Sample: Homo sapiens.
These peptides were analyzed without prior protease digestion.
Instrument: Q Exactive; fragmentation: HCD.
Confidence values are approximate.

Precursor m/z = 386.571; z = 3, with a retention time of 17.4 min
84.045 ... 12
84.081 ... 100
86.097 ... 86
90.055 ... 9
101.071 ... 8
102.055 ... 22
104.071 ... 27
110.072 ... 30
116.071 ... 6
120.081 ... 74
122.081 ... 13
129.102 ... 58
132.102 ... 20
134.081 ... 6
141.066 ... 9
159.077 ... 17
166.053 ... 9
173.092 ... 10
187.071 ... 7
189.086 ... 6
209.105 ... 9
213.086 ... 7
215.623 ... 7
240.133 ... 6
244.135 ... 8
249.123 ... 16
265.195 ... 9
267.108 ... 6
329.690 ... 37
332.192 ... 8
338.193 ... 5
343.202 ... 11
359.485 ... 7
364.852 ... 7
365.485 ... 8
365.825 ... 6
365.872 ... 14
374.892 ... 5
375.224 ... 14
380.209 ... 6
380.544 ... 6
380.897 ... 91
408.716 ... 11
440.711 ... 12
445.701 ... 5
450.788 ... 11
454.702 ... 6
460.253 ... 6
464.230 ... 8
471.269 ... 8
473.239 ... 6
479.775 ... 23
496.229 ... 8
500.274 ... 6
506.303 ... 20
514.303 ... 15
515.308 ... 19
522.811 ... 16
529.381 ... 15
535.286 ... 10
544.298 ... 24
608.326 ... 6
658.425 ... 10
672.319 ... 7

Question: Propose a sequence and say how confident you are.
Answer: KENKELRKL
Match confidence: 0.98

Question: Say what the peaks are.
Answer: 84.045 [Imm-E-18]; 84.081 [Imm-K-17]; 86.097 [Imm-L/I]; 102.055 [Imm-E]; 132.102 [y1]; 240.133 [b2-18]; 265.195 [y4(2+)]; 380.897 [precursor-17(3+)]; 450.788 [y7(2+)]; 506.303 [y8-18(2+)]; 515.308 [y8(2+)]; 529.381 [y4]; 658.425 [y5]

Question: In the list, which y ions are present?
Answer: y1, y4, y5, y7 and y8.

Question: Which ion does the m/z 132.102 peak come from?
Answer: Assignment for m/z 132.102: y1, i.e. the last residue (L), charge 1+.